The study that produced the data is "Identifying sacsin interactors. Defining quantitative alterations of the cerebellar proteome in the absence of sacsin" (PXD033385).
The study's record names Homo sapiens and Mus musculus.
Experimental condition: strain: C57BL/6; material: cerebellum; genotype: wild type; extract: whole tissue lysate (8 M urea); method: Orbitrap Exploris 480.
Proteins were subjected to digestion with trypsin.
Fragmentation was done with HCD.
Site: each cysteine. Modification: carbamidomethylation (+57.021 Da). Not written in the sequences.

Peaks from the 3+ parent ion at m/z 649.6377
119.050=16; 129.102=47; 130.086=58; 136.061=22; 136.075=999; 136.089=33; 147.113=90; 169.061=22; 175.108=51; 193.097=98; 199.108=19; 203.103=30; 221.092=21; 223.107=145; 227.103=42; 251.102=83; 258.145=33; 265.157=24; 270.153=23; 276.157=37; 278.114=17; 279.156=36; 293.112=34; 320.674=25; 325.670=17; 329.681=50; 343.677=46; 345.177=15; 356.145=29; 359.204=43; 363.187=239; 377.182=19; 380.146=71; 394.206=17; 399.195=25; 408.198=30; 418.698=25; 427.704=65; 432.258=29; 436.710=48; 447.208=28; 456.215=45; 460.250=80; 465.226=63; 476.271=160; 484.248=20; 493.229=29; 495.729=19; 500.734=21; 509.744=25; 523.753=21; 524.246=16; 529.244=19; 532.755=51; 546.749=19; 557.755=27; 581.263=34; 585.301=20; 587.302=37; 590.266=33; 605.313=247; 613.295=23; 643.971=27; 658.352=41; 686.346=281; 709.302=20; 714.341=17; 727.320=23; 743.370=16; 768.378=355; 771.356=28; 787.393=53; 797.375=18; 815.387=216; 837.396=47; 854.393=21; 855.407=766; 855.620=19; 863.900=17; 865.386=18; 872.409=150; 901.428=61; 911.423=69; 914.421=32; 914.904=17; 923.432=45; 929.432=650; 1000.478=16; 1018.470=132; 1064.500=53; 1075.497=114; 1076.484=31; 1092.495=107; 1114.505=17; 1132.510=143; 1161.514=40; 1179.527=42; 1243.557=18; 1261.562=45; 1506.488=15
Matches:
1) TTRTPEEGGYSYEISEK (high, 99%)
Monoisotopic mass: 1945.8905 Da
Mass error: +0.4 ppm
Cleavages seen: 16 of 16
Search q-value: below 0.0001
From protein: Microtubule-associated protein 1B (Map1b, P14873)
Residues: 1942-1958
Taxon: Mus musculus
Measured neutral mass: 1945.891 Da
Peak identities: y1-H2O = 129.102; y1-NH3 = 130.086; imm Y = 136.075; y1 = 147.113; a2 = 175.108; internal GY-CO = 193.097; internal TP = 199.108; b2 = 203.103; internal GY = 221.092; internal YS-CO = 223.107; internal PE = 227.103; internal YS = 251.102; y2-H2O = 258.145; b5-H2O++ = 270.153; y2 = 276.157; internal GGY = 278.114; b5++ = 279.156; internal YE = 293.112; b6++ = 343.677; y3-H2O = 345.177; internal PEE = 356.145; b3 = 359.204; y3 = 363.187; internal SYE = 380.146; b7-H2O++ = 399.195; b7++ = 408.198; b8-H2O++ = 427.704; a4 = 432.258; b8++ = 436.710; b9-H2O++ = 456.215; b4 = 460.250; b9++ = 465.226; y4 = 476.271; internal RTPE = 484.248; internal SYEI = 493.229; y8-H2O++ = 500.734; y8++ = 509.744; y9-H2O++ = 529.244; b10++ = 546.749; y10-H2O++ = 557.755; b11-H2O++ = 581.263; y5-H2O = 587.302; b11++ = 590.266; y5 = 605.313; a6 = 658.352; b6 = 686.346; b13-H2O++ = 727.320; y6 = 768.378; a7 = 787.393; b7-H2O = 797.375; b7 = 815.387; y7-H2O = 837.396; b8-H2O = 854.393; y7 = 855.407; y15-H2O++ = 863.900; b8 = 872.409; b9-H2O = 911.423; y16-H2O++ = 914.421; y16-NH3++ = 914.904; y16++ = 923.432; b9 = 929.432; y8 = 1018.470; a10 = 1064.500; y9 = 1075.497; b10 = 1092.495; y10-H2O = 1114.505; y10 = 1132.510; b11-H2O = 1161.514; b11 = 1179.527; y11-H2O = 1243.557; y11 = 1261.562